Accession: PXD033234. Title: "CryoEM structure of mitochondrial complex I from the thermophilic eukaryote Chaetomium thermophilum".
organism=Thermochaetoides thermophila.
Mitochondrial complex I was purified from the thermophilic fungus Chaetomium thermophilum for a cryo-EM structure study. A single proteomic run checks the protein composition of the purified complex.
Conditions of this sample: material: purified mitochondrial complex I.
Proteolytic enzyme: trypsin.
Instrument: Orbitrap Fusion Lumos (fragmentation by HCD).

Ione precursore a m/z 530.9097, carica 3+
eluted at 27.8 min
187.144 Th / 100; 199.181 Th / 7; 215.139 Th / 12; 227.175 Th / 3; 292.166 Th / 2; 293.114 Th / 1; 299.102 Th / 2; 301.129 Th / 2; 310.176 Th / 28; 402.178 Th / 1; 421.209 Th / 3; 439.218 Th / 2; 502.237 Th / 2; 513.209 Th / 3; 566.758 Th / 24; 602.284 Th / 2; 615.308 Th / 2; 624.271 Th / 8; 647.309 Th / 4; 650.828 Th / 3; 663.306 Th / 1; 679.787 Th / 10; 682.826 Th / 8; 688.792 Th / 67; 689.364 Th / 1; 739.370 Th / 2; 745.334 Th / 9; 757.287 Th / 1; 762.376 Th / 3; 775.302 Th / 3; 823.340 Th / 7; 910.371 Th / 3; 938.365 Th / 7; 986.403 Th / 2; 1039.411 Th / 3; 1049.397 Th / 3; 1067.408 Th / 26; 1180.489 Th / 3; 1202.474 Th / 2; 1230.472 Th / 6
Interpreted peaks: 187.14 (a2), 215.14 (b2), 292.17 (y2-H2O), 293.11 (int(YE)), 310.18 (y2), 421.21 (y3-H2O), 439.22 (y3), 502.24 (y7++), 566.76 (y8++), 602.28 (y4), 624.27 (y9++), 679.79 (y10-H2O++), 688.79 (y10++), 745.33 (y11++)
First choice: TIEDERNMYEYK [0.99]
Chemical formula: C68H103N17O25S
Calculated mass: 1589.7032 Da
Mass error: +2.6 ppm
Share of listed intensity explained: 71%
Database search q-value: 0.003
From protein: Gamma-butyrobetaine hydroxylase-like protein (CTHT_0019990, G0S378)
Species: Chaetomium thermophilum
Residues the ladder does not order: R6-M8, Y11-K12